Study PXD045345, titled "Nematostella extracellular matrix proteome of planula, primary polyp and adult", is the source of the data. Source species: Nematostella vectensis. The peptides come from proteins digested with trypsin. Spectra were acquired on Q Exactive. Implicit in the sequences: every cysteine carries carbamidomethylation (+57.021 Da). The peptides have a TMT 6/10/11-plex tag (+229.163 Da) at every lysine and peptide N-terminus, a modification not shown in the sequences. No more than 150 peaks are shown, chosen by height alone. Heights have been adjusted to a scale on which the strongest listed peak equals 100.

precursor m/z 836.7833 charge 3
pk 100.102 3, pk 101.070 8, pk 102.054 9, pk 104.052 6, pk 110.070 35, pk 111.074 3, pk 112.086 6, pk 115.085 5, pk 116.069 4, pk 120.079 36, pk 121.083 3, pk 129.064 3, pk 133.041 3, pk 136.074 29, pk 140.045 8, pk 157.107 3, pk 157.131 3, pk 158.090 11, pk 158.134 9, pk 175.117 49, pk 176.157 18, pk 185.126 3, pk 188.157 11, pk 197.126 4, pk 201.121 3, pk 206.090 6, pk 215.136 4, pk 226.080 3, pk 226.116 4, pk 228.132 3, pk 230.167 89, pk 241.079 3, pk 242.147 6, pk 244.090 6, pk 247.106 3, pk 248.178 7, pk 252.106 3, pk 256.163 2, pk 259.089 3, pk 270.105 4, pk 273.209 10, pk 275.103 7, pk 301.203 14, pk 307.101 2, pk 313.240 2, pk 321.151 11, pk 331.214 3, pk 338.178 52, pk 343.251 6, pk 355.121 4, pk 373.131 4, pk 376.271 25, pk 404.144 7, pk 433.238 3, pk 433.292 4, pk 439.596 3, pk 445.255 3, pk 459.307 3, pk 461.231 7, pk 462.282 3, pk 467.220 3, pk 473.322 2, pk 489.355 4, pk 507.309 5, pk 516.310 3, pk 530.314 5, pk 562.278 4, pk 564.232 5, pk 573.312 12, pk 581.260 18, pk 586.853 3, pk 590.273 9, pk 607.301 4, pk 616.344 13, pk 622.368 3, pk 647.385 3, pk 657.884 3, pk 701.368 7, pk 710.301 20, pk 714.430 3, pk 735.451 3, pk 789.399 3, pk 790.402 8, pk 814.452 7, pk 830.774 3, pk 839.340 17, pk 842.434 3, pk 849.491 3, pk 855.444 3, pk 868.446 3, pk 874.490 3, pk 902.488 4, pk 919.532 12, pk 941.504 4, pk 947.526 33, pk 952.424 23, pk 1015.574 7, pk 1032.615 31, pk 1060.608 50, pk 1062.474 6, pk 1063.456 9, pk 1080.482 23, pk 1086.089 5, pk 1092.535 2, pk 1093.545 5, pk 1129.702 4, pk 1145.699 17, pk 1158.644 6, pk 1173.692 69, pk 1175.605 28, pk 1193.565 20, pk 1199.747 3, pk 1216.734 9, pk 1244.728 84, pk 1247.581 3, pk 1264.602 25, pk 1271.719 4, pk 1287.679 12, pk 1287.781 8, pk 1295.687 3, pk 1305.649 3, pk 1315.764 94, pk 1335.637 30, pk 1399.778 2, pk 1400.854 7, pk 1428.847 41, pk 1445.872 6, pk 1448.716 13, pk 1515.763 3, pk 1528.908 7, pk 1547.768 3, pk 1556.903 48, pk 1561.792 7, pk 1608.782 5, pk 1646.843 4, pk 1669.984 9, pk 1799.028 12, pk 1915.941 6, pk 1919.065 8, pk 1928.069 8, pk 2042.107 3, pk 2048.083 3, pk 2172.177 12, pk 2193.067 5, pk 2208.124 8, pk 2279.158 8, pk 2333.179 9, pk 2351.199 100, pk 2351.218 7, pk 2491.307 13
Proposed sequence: ACEKLLAAIQLEENEYR
Estimated probability: 99%
Elemental formula: C104[13C]8H184N26[15N]2O34S
Bonds covered: 16 of 16
From protein: Myosin motor domain-containing protein (NEMVEDRAFT_v1g60683, A7RUF8)
Protein positions: 23-39
Taxon: Nematostella vectensis
Neutral mass: 2507.328 Da
Order taken from the database: none
Annotated peaks:
175.117  y1
338.178  y2
467.220  y3
581.260  y4
710.301  y5
839.340  y6
952.424  y7
1080.482  y8
1193.565  y9
1264.602  y10
1335.637  y11
1448.716  y12
1561.792  y13
1919.065  y14
2048.083  y15
2208.124  y16
301.203  b1
461.231  b2
590.273  b3
947.526  b4
1060.608  b5
1173.692  b6
1244.728  b7
1315.764  b8
1428.847  b9
1556.903  b10
1669.984  b11
1799.028  b12
1928.069  b13
2042.107  b14
157.107  y1-H2O
158.090  y1-NH3
321.151  y2-NH3
564.232  y4-NH3
1062.474  y8-H2O
1063.456  y8-NH3
1247.581  y10-NH3
273.209  a1
433.238  a2
562.278  a3
919.532  a4
1032.615  a5
1145.699  a6
1216.734  a7
1400.854  a9
1528.908  a10
830.774  parent-H2O 3+
157.131  internal-LA-CO
185.126  internal-LA
226.080  internal-EN-H2O
241.079  internal-EE-H2O
242.147  internal-IQ
244.090  internal-EN
256.163  internal-LAA
259.089  internal-EE
355.121  internal-EEN-H2O
373.131  internal-EEN
101.070  imm Q
102.054  imm E
112.086  imm R-NH3
133.041  imm C(cam)
136.074  imm Y
230.167  tag ion